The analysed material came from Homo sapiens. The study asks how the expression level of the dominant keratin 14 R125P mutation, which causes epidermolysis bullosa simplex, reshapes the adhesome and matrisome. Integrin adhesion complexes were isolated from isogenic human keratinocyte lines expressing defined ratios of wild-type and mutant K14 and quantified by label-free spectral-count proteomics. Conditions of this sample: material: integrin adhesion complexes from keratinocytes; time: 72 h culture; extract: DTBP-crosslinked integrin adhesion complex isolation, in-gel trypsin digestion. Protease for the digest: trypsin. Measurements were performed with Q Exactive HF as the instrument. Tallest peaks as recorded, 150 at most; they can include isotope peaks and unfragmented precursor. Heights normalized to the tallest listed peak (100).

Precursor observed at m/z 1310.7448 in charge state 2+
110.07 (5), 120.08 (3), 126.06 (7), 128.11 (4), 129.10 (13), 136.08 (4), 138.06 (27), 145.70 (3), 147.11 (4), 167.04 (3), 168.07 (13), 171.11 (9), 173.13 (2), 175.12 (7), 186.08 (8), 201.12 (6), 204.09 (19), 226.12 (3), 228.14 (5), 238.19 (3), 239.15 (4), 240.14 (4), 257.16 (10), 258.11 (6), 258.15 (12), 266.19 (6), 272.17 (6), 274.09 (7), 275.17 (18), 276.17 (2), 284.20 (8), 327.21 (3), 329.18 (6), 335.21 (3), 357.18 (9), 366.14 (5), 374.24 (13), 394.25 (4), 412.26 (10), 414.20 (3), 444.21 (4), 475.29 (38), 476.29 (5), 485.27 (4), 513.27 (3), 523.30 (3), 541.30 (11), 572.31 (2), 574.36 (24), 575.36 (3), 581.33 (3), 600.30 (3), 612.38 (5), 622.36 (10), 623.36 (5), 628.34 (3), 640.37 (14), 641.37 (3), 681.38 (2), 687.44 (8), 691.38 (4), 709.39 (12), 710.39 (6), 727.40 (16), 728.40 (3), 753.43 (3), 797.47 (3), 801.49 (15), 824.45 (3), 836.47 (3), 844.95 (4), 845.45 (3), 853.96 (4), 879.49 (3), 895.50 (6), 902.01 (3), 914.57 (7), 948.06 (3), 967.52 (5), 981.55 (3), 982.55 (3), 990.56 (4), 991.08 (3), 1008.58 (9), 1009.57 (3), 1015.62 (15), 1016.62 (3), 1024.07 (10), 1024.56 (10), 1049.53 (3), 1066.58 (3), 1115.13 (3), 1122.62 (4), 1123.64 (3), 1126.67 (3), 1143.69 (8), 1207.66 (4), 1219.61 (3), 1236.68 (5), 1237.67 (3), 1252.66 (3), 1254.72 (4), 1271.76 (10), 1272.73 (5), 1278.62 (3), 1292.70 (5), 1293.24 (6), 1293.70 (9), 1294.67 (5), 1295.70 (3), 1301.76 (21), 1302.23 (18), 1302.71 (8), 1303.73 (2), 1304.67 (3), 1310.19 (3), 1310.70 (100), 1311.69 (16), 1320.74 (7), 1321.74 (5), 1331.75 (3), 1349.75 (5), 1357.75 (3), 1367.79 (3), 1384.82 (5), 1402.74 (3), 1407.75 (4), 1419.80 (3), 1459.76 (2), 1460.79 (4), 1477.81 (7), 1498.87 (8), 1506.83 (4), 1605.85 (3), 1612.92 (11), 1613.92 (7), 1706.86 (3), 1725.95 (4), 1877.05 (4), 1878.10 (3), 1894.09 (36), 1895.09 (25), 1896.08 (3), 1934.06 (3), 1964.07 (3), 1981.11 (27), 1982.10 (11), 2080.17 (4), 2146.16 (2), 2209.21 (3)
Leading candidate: [Acetyl]-LKQEVSPALNNLQQTLNIVTVQK (confidence 75%)
Measured neutral mass: 2619.475 Da
Fragment ions: y1+ 147.11, y2+ 275.17, y3+ 374.24, y4+ 475.29, y5+ 574.36, y6+ 687.44, y7+ 801.49, y8+ 914.57, y9+ 1015.62, y10+ 1143.69, y12+ 1384.82, y13+ 1498.87, y14+ 1612.92, y17+ 1894.09, y18+ 1981.11, y19+ 2080.17, y20+ 2209.21, b2+ 284.20, b3+ 412.26, b4+ 541.30, b5+ 640.37, b6+ 727.40, b7+ 824.45, b8+ 895.50, b9+ 1008.58, b10+ 1122.62, b11+ 1236.68, b12+ 1349.75, b13+ 1477.81, b14+ 1605.85, b15++ 853.96, b17+ 1934.06, b17++ 967.52, b18++ 1024.07, y1-H2O+ 129.10, y2-H2O+ 257.16, y2-NH3+ 258.15, y10-NH3+ 1126.67, y11-NH3+ 1254.72, y12-NH3+ 1367.79, y17-NH3+ 1877.05, y18-NH3+ 1964.07, y18-NH3++ 982.55, b2-H2O+ 266.19, b3-H2O+ 394.25, b4-H2O+ 523.30, b5-H2O+ 622.36, b6-H2O+ 709.39, b9-H2O+ 990.56, b12-H2O+ 1331.75, b13-NH3+ 1460.79, b15-H2O++ 844.95, b20-H2O++ 1115.13, a1+ 128.11, a5+ 612.38, parent-H2O++ 1301.76, parent-NH3++ 1302.23, VT-CO internal 173.13, VT internal 201.12, LN internal 228.14, QE internal 258.11, NIV internal 327.21, TLN internal 329.18, QEVS internal 444.21, KQEV internal 485.27, y4+ 13C 476.29, y5+ 13C 575.36, b5-H2O+ 13C 623.36, b5+ 13C 641.37, b6-H2O+ 13C 710.39, b6+ 13C 728.40, b15-H2O++ 13C 845.45, y9+ 13C 1016.62, b18++ 13C 1024.56, y14+ 13C 1613.92, y17+ 13C 1895.09, y17+ 13C2 1896.08, y18+ 13C 1982.10